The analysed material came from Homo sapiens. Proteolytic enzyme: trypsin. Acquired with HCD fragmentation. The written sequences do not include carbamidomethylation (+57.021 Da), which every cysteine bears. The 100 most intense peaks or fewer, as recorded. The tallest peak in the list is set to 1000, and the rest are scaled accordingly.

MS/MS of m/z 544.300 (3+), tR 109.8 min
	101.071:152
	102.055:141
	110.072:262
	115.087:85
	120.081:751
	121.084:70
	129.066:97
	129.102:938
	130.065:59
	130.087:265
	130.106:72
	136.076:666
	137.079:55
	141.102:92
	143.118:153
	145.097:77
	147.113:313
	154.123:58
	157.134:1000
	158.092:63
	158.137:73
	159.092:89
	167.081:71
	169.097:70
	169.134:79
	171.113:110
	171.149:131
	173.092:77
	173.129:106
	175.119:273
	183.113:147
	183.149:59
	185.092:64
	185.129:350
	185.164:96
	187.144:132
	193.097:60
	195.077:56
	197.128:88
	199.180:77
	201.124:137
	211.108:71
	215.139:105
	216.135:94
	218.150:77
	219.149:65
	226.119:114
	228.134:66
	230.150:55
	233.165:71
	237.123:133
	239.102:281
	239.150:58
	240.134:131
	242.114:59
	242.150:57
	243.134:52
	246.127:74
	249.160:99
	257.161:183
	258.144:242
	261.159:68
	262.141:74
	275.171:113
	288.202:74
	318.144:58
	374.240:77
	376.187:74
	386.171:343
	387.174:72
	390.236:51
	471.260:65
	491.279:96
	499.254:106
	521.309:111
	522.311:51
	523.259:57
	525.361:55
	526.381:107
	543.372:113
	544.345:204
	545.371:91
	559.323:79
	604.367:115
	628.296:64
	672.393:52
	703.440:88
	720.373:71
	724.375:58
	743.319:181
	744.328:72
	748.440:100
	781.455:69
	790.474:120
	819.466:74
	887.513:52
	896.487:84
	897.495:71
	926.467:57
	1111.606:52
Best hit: ALATYSKDFIFVQK
Confidence: very high
Modified residues: none
Calculated mass: 1629.8766 Da
Explained intensity: 46%
Bonds covered: 9 of 13
Taxon: Homo sapiens
Fragment ions: 101.071 imm Q | 120.081 imm F | 121.084 imm F isotope | 129.102 y1-H2O+ | 130.087 y1-NH3+ | 130.106 y1-H2O+ isotope | 136.076 imm Y | 137.079 imm Y isotope | 147.113 y1+ | 157.134 a2+ | 158.137 a2+ isotope | 185.129 b2+ | 257.161 y2-H2O+ | 258.144 y2-NH3+ | 261.159 y4++ | 275.171 y2+ | 374.240 y3+ | 376.187 int DFI | 499.254 b9++ | 521.309 y4+ | 522.311 y4+ isotope | 523.259 int DFIF | 781.455 y6+ | 896.487 y7+ | 897.495 y7+ isotope | 1111.606 y9+